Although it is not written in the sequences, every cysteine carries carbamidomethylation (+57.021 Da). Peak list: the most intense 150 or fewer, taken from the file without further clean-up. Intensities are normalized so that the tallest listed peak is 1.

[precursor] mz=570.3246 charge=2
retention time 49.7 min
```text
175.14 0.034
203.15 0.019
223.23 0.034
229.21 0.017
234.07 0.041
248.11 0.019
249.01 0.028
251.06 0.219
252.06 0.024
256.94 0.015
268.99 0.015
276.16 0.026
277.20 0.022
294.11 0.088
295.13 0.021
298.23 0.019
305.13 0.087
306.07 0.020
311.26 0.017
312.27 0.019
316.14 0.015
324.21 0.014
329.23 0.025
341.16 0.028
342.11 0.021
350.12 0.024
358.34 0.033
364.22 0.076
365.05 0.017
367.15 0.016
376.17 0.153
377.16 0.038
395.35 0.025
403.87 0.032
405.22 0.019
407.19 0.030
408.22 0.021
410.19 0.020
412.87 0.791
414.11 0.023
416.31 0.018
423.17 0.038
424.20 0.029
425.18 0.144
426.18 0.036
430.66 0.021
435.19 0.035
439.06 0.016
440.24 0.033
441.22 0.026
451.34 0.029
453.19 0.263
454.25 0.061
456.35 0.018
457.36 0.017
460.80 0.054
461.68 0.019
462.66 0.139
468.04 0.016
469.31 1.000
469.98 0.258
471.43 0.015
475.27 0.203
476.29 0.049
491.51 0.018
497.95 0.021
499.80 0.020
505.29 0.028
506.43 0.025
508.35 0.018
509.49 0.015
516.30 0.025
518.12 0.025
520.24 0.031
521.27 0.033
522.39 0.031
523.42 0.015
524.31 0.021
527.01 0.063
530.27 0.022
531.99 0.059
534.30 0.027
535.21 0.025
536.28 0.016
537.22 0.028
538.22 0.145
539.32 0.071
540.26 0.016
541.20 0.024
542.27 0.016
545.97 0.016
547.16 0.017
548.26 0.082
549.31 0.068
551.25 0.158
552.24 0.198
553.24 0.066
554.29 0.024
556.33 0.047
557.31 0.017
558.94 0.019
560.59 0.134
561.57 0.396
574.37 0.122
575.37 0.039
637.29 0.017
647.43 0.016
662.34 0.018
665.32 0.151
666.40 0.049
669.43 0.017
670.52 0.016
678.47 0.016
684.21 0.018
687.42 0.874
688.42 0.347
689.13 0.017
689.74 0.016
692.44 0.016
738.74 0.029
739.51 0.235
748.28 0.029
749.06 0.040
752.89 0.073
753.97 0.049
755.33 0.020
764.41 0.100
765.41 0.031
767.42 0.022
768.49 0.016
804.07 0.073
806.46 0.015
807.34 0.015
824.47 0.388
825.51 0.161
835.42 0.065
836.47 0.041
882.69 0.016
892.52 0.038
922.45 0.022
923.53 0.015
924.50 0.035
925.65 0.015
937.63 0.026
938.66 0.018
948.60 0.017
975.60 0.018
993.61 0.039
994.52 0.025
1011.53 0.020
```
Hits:
1) SDIHLVVAGTK (prob. 0.99)
Formula: C50H86N14O16
Error: +0.0 ppm
Explained intensity: 57%
Neutral mass: 1138.635 Da
Residues whose order the peaks leave open: S1-D2
Matched peaks: 175.14 [a2] | 305.13 [y3] | 376.17 [y4] | 377.16 [y4 isotope] | 412.87 [y8++] | 425.18 [a4] | 435.19 [b4-H2O] | 453.19 [b4] | 454.25 [b4 isotope] | 469.31 [y9++] | 475.27 [y5] | 476.29 [y5 isotope] | 548.26 [b5-H2O] | 556.33 [y6-H2O] | 561.57 [precursor-H2O++] | 574.37 [y6] | 575.37 [y6 isotope] | 665.32 [b6] | 666.40 [b6 isotope] | 687.42 [y7] | 688.42 [y7 isotope] | 764.41 [b7] | 765.41 [b7 isotope] | 824.47 [y8] | 825.51 [y8 isotope] | 835.42 [b8] | 836.47 [b8 isotope] | 892.52 [b9] | 937.63 [y9] | 938.66 [y9 isotope] | 993.61 [b10] | 994.52 [b10 isotope]

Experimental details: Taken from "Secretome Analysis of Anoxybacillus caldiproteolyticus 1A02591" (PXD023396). Source species: Thermaerobacillus caldiproteolyticus. Sample details: strain: 1A02591; material: culture supernatant (secretome); medium: casein medium (0.3% casein, 0.2% yeast extract, artificial seawater, pH 7.5); time: 12 h growth at 55°C; extract: TCA/acetone precipitated proteins, trypsin digest; genome: JAEILW000000000. Proteolysis: trypsin. Data were collected with CID fragmentation on LTQ Orbitrap Elite. MS2 resolution: low (0.5 m/z tolerance).